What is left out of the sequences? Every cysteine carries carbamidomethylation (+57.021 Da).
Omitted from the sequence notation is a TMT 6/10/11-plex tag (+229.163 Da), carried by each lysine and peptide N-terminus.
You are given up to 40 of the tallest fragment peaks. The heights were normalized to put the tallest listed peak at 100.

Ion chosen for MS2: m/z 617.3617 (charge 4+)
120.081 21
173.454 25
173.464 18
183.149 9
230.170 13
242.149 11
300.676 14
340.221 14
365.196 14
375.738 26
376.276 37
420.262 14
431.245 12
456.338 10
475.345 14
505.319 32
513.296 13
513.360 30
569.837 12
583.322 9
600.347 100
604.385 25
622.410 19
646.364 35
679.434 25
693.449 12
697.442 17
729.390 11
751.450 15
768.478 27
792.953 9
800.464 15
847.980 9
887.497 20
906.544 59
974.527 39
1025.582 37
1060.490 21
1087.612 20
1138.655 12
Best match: LLGPSAAADILQLSSSLPLQSR
How sure: 99%
Mods: only the fixed ones
Molecular formula: C106[13C]4H189N28[15N]O34
Monoisotopic mass: 2465.4056 Da
Precursor error: +4.9 ppm
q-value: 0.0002
From protein: E3 ubiquitin-protein ligase HUWE1 (HUWE1, Q7Z6Z7)
Residues: 2580-2601
Residues the ladder does not order: L1-L2, P4-S5, A7-D9, L11-Q12, S16-L17, P18-R22
Interpreted peaks: 230.170 (intact tag); 242.149 (int LQ); 300.676 (y5++); 456.338 (b2); 513.360 (b3); 583.322 (y5-NH3); 600.347 (y5); 679.434 (b5-H2O); 697.442 (b5); 768.478 (b6); 800.464 (y7); 887.497 (y8); 974.527 (y9); 1025.582 (b9); 1087.612 (y10); 1138.655 (b10)

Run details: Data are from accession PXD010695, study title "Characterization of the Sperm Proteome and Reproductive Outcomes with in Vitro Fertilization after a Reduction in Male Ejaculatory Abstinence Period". The sample comes from Homo sapiens. The sample: material: sperm from semen; clinical group: normal. Digestion protease: trypsin. Instrument and fragmentation method: Orbitrap Fusion, HCD.